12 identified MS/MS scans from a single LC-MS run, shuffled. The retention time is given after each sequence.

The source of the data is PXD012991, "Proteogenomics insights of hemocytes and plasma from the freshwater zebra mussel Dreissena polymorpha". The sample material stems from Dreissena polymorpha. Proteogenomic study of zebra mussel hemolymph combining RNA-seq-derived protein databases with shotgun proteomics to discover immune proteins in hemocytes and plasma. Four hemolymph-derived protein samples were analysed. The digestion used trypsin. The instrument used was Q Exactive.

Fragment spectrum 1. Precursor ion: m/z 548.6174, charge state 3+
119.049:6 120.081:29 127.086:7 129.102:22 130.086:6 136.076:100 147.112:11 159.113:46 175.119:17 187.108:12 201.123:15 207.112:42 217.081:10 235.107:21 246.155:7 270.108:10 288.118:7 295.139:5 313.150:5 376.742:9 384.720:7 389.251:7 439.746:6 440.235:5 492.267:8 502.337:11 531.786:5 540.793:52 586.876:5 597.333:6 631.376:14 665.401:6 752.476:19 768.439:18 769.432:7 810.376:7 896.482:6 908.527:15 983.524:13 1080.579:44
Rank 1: YATDIPSQHELTIR - 99%
Fragment matches: immonium Y at 136.076 | y9^2 at 540.793 | y9 at 1080.579 | a2 at 207.112 | b2 at 235.107 | y6 at 768.439 | y1 at 175.119 | y5 at 631.376 | y8 at 983.524 | y4 at 502.337 | internal-TD at 217.081 | internal-ATD-18 at 270.108 | y8^2 at 492.267 | internal-ATD at 288.118 | y6^2 at 384.720 | y3 at 389.251 | y7-18^2 at 439.746 | y10^2 at 597.333 | y7 at 896.482 | internal-PSQ at 313.150 | y9-18^2 at 531.786 | y7-17^2 at 440.235 | internal-PSQ-18 at 295.139
RT (min): 46.2

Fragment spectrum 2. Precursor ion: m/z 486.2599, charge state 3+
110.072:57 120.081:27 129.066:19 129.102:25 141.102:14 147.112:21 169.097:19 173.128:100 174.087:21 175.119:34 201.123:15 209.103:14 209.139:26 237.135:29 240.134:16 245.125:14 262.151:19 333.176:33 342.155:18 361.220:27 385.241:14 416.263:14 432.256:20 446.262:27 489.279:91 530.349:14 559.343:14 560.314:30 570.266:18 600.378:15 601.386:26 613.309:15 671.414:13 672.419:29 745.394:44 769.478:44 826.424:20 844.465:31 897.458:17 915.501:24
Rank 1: SLFGHAVGGAAGAVSR - 99%
Fragment matches: a2 at 173.128 | y5 at 489.279 | immonium H at 110.072 | y9 at 745.394 | y1 at 175.119 | y10 at 844.465 | y6 at 560.314 | immonium F at 120.081 | y3 at 361.220 | y11 at 915.501 | y4 at 432.256 | b9 at 826.424 | y2 at 262.151 | internal-GA at 129.066 | internal-FGH at 342.155 | b10 at 897.458 | b2 at 201.123 | b6 at 613.309 | internal-HA at 209.103 | y2-17 at 245.125
RT (min): 43.3

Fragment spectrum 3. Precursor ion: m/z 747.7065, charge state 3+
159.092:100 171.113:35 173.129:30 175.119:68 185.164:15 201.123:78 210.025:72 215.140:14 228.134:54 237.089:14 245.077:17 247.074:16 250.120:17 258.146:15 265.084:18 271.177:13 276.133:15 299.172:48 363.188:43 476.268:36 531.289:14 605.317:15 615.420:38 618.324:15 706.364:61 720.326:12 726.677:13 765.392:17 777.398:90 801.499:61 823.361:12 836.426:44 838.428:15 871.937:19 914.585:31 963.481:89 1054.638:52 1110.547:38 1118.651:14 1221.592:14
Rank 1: AVGAITVDEFQFWATELSEK - 99%
Fragment matches: immonium W at 159.092 | y7 at 777.398 | y8 at 963.481 | internal-TV at 201.123 | y6 at 706.364 | b3 at 228.134 | b4 at 299.172 | y3 at 363.188 | y9 at 1110.547 | y4 at 476.268 | b2 at 171.113 | internal-TV-28 at 173.129 | internal-DE at 245.077 | y5 at 605.317 | y2-18 at 258.146 | internal-FQ at 276.133 | b9-18 at 838.428 | internal-IT at 215.140 | y10-17 at 1221.592 | a4 at 271.177
RT (min): 87.1

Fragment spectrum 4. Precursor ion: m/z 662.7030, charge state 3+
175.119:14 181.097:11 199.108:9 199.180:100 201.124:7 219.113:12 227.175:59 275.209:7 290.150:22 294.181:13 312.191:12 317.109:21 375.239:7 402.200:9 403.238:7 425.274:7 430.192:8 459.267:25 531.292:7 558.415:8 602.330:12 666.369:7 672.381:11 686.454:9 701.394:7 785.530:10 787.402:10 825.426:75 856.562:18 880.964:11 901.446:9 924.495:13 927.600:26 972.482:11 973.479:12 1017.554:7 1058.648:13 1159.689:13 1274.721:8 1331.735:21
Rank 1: LLSGGNLGDTMAAVQGLLKK - 90%
Fragment matches: a2 at 199.180 | b2 at 227.175 | y9 at 927.600 | y13 at 1331.735 | y8 at 856.562 | y11 at 1159.689 | y10 at 1058.648 | y7 at 785.530 | y6 at 686.454 | y12 at 1274.721 | internal-LS at 201.124 | y13^2 at 666.369 | y2 at 275.209
RT (min): 79.9

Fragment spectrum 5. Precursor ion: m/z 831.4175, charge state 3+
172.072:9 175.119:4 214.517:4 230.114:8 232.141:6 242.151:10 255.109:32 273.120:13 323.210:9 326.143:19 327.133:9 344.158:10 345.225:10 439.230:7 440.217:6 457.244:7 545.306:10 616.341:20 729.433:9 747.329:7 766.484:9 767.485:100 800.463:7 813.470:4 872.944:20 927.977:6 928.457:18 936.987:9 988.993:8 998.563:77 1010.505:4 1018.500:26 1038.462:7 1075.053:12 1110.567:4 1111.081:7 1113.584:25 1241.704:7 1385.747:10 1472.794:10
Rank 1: GNTALYQGGSASGSKDPTALAAEIGR - 99%
Fragment matches: y10 at 998.563 | b3-18 at 255.109 | y21^2 at 1018.500 | y11 at 1113.584 | y19^2 at 872.944 | y6 at 616.341 | b4-18 at 326.143 | y20-17^2 at 928.457 | b3 at 273.120 | y22^2 at 1075.053 | y5 at 545.306 | y14 at 1385.747 | b4 at 344.158 | y3 at 345.225 | y7 at 729.433 | b2 at 172.072 | b4-17 at 327.133 | y20^2 at 936.987 | y8 at 800.463 | b5 at 457.244 | b5-18 at 439.230 | b5-17 at 440.217 | y20-18^2 at 927.977 | y2 at 232.141 | y1 at 175.119 | y23^2 at 1110.567
RT (min): 55.0

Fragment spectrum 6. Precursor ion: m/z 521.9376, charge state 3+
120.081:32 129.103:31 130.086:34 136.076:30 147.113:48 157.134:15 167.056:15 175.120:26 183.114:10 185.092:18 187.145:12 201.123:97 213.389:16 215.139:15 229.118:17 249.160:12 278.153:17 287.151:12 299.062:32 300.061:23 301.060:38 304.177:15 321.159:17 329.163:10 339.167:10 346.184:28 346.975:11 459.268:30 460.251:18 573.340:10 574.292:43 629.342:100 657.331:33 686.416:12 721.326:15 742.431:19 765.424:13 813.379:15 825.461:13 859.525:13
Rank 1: FRIPDITM[Oxidation]DINGR - 99%
Fragment matches: b5 at 629.342 | y5 at 574.292 | y6-64 at 657.331 | immonium F at 120.081 | y4 at 459.268 | y3 at 346.184 | y1 at 175.120 | b6 at 742.431 | b2 at 304.177 | y6 at 721.326 | b7-18 at 825.461 | b2-17 at 287.151
RT (min): 64.5

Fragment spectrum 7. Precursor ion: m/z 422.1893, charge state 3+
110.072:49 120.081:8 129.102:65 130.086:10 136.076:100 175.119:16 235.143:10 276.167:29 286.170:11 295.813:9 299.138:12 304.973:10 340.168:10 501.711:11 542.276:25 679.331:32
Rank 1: VYYC[Carbamidomethyl]HHETR - 99%
Fragment matches: immonium Y at 136.076 | immonium H at 110.072 | y5 at 679.331 | y2 at 276.167 | y4 at 542.276 | y1 at 175.119 | y7^2 at 501.711 | a2 at 235.143 | y5^2 at 340.168
RT (min): 10.5

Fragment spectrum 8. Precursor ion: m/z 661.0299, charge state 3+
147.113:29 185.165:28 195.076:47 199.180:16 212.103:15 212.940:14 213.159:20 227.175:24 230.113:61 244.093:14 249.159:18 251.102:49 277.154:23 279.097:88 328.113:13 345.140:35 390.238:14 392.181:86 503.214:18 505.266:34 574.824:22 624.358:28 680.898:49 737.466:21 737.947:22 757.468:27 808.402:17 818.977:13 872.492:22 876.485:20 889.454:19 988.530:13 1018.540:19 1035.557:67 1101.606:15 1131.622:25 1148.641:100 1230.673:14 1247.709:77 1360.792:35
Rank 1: TQDYLLVLYDRLNNLK - 99%
Fragment matches: y9 at 1148.641 | internal-DY at 279.097 | internal-DYL at 392.181 | y10 at 1247.709 | y8 at 1035.557 | b2 at 230.113 | y11^2 at 680.898 | internal-DY-28 at 251.102 | y11 at 1360.792 | b3 at 345.140 | internal-DYLL at 505.266 | y1 at 147.113 | internal-LV-28 at 185.165 | y10^2 at 624.358 | y6 at 757.468 | y9-17 at 1131.622 | internal-LL at 227.175 | internal-YL at 277.154 | y9^2 at 574.824 | y7 at 872.492 | y14^2 at 876.485 | internal-LV at 213.159 | internal-YL-28 at 249.159 | internal-LL-28 at 199.180 | b2-18 at 212.103 | internal-YLL at 390.238 | internal-QD at 244.093 | y10-17 at 1230.673 | y13^2 at 818.977 | b3-17 at 328.113
RT (min): 81.2

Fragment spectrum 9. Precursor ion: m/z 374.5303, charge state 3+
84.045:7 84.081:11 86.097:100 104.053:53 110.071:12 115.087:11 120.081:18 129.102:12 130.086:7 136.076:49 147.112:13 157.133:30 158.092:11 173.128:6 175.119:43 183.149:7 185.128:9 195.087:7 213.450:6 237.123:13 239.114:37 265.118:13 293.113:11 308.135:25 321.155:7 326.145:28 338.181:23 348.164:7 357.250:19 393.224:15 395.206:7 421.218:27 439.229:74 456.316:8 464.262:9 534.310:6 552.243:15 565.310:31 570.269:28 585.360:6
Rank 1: THSLLMTYR - 99%
Fragment matches: immonium L/I at 86.097 | b4 at 439.229 | immonium M at 104.053 | immonium Y at 136.076 | y1 at 175.119 | b2 at 239.114 | b3 at 326.145 | y4 at 570.269 | b4-18 at 421.218 | b3-18 at 308.135 | y2 at 338.181 | internal-TY-28 at 237.123 | internal-TY at 265.118 | immonium H at 110.071 | y1-17 at 158.092 | y2-17 at 321.155
RT (min): 37.3

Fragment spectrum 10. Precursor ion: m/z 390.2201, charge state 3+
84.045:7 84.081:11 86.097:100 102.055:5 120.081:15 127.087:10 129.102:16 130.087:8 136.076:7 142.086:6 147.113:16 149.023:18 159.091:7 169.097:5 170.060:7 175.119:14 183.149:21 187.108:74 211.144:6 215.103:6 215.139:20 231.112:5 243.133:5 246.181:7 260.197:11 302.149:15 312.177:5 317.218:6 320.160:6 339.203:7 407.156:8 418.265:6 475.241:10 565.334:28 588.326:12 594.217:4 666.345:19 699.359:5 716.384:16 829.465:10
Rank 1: IEPLQIYHR - 99%
Fragment matches: immonium L/I at 86.097 | a2 at 215.139 | y5 at 716.384 | y1 at 175.119 | y4 at 588.326 | y3 at 475.241 | y6 at 829.465 | immonium E-18 at 84.045 | internal-PLQ at 339.203 | immonium Y at 136.076 | y5-17 at 699.359 | immonium E at 102.055 | b2 at 243.133 | y2 at 312.177
RT (min): 44.5

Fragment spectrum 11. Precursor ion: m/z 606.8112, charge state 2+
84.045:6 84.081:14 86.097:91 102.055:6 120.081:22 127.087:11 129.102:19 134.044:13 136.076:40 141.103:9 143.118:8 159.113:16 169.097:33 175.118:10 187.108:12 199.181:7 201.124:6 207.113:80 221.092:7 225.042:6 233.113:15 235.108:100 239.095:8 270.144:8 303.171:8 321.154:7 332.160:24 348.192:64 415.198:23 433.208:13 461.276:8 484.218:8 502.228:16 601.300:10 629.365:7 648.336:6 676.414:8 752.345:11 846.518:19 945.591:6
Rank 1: SFLLPAYTSVD - 99%
Fragment matches: b2 at 235.108 | immonium L/I at 86.097 | a2 at 207.113 | b3 at 348.192 | immonium Y at 136.076 | internal-PA at 169.097 | internal-PAY at 332.160 | immonium F at 120.081 | internal-SV-28 at 159.113 | y2 at 233.113 | y1 at 134.044 | internal-PAYT at 433.208 | internal-SV at 187.108 | y7 at 752.345 | internal-PA-28 at 141.103 | b4 at 461.276 | b6 at 629.365
RT (min): 83.4

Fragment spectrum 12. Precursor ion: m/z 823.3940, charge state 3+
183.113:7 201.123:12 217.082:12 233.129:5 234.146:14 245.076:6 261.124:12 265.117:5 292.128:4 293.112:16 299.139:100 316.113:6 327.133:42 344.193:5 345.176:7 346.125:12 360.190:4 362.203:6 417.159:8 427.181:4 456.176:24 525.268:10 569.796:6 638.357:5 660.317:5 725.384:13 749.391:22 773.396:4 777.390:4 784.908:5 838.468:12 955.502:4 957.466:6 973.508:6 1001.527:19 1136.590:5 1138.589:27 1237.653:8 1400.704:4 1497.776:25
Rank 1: YYEVTDEAPYVHYLSLYQSK - 99%
Fragment matches: a2 at 299.139 | b2 at 327.133 | y9 at 1138.589 | y12 at 1497.776 | b3 at 456.176 | y12^2 at 749.391 | y8 at 1001.527 | internal-YE at 293.112 | y2 at 234.146 | y6 at 725.384 | internal-TDE at 346.125 | internal-TD at 217.082 | internal-VT at 201.123 | internal-PY at 261.124 | y7 at 838.468 | y4 at 525.268 | internal-TDEA at 417.159 | y10 at 1237.653 | y3-17 at 345.176 | internal-VT-18 at 183.113 | y3 at 362.203 | internal-DE at 245.076 | y16^2 at 957.466 | y9^2 at 569.796 | internal-DEA at 316.113 | y3-18 at 344.193 | y13^2 at 784.908 | internal-PY-28 at 233.129 | internal-YE-28 at 265.117 | y5 at 638.357 | internal-PYVHY at 660.317 | internal-PYV at 360.190 | y11 at 1400.704 | internal-YQ at 292.128 | internal-PYVHYL at 773.396
RT (min): 74.8